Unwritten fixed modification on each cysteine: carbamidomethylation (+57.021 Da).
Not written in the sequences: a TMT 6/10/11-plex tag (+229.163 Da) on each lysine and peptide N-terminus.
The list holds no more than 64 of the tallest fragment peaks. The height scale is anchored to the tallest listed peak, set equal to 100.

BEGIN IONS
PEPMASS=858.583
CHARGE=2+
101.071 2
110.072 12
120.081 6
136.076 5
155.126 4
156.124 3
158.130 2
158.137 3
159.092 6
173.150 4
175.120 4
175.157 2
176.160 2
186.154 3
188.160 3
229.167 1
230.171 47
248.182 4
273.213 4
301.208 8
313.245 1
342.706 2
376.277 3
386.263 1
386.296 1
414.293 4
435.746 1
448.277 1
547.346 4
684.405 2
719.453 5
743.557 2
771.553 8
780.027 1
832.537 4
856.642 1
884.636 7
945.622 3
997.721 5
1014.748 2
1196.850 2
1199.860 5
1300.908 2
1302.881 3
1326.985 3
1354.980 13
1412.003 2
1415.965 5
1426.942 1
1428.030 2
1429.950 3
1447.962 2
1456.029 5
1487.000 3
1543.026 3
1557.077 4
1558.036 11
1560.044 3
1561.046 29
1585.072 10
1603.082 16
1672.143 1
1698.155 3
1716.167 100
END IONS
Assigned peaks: 719.453 y(4), 832.537 y(5), 945.622 y(6), 1302.881 y(7), 1415.965 y(8), 301.208 b(1), 414.293 b(2), 771.553 b(3), 884.636 b(4), 997.721 b(5), 1354.980 b(6), 1456.029 b(7), 1585.072 b(8), 273.213 a(1), 386.296 a(2), 743.557 a(3), 856.642 a(4), 1326.985 a(6), 1428.030 a(7), 1557.077 a(8), 1716.167 precursor, 230.171 intact tag
Candidates:
- ALKLLKTEL 99%
Mods: only the fixed ones | Molecular formula: C72[13C]12H149N14[15N]3O19 | Calculated monoisotopic mass: 1715.1529 Da | Explained intensity: 59% | Bonds covered: 8 of 8 | Taxon: Homo sapiens | Precursor neutral mass: 1715.151 Da

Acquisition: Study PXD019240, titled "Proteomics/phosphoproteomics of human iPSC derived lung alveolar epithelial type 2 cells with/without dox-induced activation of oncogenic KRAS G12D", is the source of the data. The material is from Homo sapiens. The sample: strain: iPSC line with NKX2-1 GFP and SFTPC tdTomato reporters; material: iPSC-derived alveolar epithelial type 2 cells; genotype: doxycycline-inducible KRAS G12D in AAVS1; extract: whole proteome; tmt mix: doxycycline vs vehicle. Protein digestion was performed with trypsin. The instrument in this experiment was Q Exactive HF-X. Processing: isotope clusters collapsed and converted to charge 1; other peaks left as measured.